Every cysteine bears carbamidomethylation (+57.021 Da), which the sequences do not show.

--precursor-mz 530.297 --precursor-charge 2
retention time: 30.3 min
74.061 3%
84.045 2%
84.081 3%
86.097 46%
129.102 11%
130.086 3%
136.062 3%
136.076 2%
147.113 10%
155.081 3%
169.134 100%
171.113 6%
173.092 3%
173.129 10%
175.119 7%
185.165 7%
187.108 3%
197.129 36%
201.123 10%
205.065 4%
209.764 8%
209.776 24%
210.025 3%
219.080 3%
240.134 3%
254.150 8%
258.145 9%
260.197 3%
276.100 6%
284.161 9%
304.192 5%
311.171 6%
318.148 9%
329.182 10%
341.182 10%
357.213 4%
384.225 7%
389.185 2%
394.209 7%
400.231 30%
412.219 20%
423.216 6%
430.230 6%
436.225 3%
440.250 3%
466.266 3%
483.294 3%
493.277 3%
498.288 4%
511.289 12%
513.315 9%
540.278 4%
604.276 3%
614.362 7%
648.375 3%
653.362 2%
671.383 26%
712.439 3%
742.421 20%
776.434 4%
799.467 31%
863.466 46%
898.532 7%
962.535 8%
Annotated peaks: 84.08 K-17 immonium | 86.10 L/I immonium | 129.10 y1-18 | 130.09 y1-17 | 147.11 y1 | 169.13 a2 | 171.11 internal-GL | 187.11 internal-VS | 197.13 b2 | 205.07 internal-M(ox)G | 219.08 internal-AM(ox) | 260.20 y2 | 276.10 internal-AM(ox)G | 284.16 b3 | 318.15 internal-M(ox)GL | 341.18 b4 | 384.23 a5 | 389.19 internal-AM(ox)GL | 394.21 b5-18 | 412.22 b5 | 648.38 y6 | 712.44 y8-64 | 776.43 y8 | 799.47 y9-64 | 863.47 y9 | 898.53 y10-64 | 962.54 y10
Peptide: PVSGAAM(ox)GLIK, confident
PTMs: oxidation on M7
Chemical formula: C46H82N12O14S
Monoisotopic mass: 1058.5794 Da
Bonds covered: 7 of 10
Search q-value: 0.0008
Protein's organism: Synechocystis sp.
Neutral mass: 1058.579 Da

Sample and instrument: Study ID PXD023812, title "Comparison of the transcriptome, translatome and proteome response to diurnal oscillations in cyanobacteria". The sample is from Synechocystis sp. PCC 6803 substr. GT-I. Sample details: strain: PCC 6803 substrain GT-I; material: cells; medium: BG-11; setting: turbidostat photobioreactor, artificial day-night light regime, 7% CO2. Proteolysis: trypsin. Instrument: Q Exactive HF; fragmentation: HCD.